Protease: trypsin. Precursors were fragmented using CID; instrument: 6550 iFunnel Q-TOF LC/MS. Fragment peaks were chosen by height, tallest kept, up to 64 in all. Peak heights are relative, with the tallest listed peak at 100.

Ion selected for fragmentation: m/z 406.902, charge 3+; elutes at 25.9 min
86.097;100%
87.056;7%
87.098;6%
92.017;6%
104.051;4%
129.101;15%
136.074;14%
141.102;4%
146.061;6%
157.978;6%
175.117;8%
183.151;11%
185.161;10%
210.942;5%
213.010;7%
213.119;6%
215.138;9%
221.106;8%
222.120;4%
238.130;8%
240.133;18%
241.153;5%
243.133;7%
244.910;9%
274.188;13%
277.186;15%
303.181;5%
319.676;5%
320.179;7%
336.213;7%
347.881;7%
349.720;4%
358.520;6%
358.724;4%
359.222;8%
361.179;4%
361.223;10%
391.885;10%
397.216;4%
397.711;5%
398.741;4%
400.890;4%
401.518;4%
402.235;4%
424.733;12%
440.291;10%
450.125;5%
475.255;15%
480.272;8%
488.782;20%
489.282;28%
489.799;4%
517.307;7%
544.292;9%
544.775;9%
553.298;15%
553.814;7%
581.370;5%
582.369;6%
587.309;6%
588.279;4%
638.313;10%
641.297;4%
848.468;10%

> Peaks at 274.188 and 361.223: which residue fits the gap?
The interval measures 87.035 and matches serine (S), residue mass 87.032.

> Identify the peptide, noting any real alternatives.
#1 LEKPIYNSVR, probability 99%

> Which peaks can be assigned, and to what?
- 86.097: imm. L/I
- 488.782: y8^2+
- 475.255: y4
- 553.298: y9^2+
- 136.074: imm. Y
- 274.188: y2
- 424.733: y7^2+
- 361.223: y3
- 848.468: y7
- 544.292: y9-18^2+
- 215.138: a2
- 175.117: y1
- 480.272: y8-17^2+
- 87.056: imm. N
- 243.133: b2
- 581.370: b5
- 400.890: p-18^3+

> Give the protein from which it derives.
Methionine aminopeptidase 2 (L484_018122, W9QVB3, Morus notabilis), residues 78 to 87.